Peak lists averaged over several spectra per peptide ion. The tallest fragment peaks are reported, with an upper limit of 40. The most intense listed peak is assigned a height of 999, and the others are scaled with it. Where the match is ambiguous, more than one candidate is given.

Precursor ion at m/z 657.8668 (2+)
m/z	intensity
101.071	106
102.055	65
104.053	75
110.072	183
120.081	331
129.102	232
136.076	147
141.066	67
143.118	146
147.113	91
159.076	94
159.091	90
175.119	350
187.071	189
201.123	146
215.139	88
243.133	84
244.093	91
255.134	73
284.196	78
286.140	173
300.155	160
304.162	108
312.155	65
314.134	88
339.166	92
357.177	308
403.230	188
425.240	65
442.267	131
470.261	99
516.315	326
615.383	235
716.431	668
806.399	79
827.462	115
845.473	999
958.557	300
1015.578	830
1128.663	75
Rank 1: ADLGLETVIVER (99%)
Modified residues: none
Taxon: Escherichia coli
Fragment ions:
y7	845.473
y9	1015.578
y6	716.431
y1	175.119
y4	516.315
b4	357.177
y8	958.557
y5	615.383
b2	187.071
y3	403.230
int(DLG)	286.140
b3	300.155
int(TV)	201.123
a5	442.267
y7-H2O	827.462
y2	304.162
b5	470.261
a2	159.076
b4-H2O	339.166
int(LE-CO)	215.139
int(LE)	243.133
int(LGL)	284.196
y10	1128.663
E immonium	102.055

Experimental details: This sample is of Escherichia coli origin. How were the ions fragmented? By HCD.